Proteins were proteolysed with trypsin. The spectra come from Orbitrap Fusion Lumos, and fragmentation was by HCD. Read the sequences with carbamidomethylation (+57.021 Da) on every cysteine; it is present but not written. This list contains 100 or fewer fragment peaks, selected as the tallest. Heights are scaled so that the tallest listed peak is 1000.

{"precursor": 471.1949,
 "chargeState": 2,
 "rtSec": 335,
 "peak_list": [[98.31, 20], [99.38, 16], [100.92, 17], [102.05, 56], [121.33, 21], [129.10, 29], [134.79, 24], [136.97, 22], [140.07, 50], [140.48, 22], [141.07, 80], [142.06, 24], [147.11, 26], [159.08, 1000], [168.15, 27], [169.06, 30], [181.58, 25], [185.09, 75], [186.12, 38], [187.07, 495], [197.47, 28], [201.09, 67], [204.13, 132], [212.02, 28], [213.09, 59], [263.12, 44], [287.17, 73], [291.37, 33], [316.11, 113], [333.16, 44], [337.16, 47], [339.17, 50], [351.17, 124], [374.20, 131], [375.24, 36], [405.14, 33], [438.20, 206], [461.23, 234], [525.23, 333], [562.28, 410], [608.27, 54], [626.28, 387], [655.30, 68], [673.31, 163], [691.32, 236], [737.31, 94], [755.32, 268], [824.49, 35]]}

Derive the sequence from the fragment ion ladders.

The 2+ precursor at m/z 471.1949 corresponds to a neutral mass of 940.375 Da.

y ladder, read from the C-terminal end, beginning with water plus a proton (19.018):
y1 147.11: +128.09 = K
y2 204.13: +57.02 = G
y3 351.17: +147.04 = M(+15.99)
y4 438.20: +87.03 = S
y5 525.23: +87.03 = S
y6 626.28: +101.05 = T
y7 755.32: +129.04 = E
The gap from the last y ion to the whole peptide (MH+) is 186.06, which corresponds to a gap that could be W, or A + D, or E + G

b series, read from the N-terminus, beginning at a proton (1.007):
b? 187.07: +186.06 = a gap that could be W, or A + D, or E + G
b? 316.11: +129.04 = E

Reading, N- to C-terminus: {186.06}ETSSM[Oxidation]GK (unresolved stretches are given as masses).

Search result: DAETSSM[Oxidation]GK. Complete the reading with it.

Gap 186.06 -> DA (186.064)
Peptide mass: 940.381 Da (calculated).

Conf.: very strong, 99%
Peak annotations:
mz,ion
147.11,y(1)
204.13,y(2)
351.17,y(3)
438.20,y(4)
525.23,y(5)
263.12,y(5)(2+)
626.28,y(6)
755.32,y(7)
187.07,b(2)
316.11,b(3)
129.10,y(1)-H2O
186.12,y(2)-H2O
287.17,y(3)-CH4SO
333.16,y(3)-H2O
374.20,y(4)-CH4SO
461.23,y(5)-CH4SO
562.28,y(6)-CH4SO
608.27,y(6)-H2O
691.32,y(7)-CH4SO
737.31,y(7)-H2O
169.06,b(2)-H2O
159.08,a(2)
201.09,internal-AE
102.05,immonium E